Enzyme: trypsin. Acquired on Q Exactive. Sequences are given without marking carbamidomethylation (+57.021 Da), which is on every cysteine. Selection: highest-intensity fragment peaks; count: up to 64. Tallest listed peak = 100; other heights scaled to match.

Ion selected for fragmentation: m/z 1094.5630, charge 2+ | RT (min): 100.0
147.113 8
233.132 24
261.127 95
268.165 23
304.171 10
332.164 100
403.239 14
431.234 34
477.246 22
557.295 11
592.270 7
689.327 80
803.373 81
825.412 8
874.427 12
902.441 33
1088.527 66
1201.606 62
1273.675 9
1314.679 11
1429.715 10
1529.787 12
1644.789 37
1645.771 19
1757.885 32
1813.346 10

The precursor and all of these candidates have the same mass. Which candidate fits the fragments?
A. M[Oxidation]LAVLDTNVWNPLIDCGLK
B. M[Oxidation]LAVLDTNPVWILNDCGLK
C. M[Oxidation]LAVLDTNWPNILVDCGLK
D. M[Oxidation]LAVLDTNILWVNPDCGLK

Result: D, M[Oxidation]LAVLDTNILWVNPDCGLK. In terms of matched b and y ions, the counts are 11 for A, 11 for B, 11 for C and 16 for D.

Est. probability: 99%
Peak identities:
mz,ion
147.113,y1
233.132,a2
261.127,b2
268.165,b3-CH4SO
304.171,a3
332.164,b3
403.239,a4
431.234,b4
477.246,y4
592.270,y5
689.327,y6
803.373,y7
874.427,b8
902.441,y8
1088.527,y9
1201.606,y10
1314.679,y11
1529.787,y13
1644.789,y14
1757.885,y15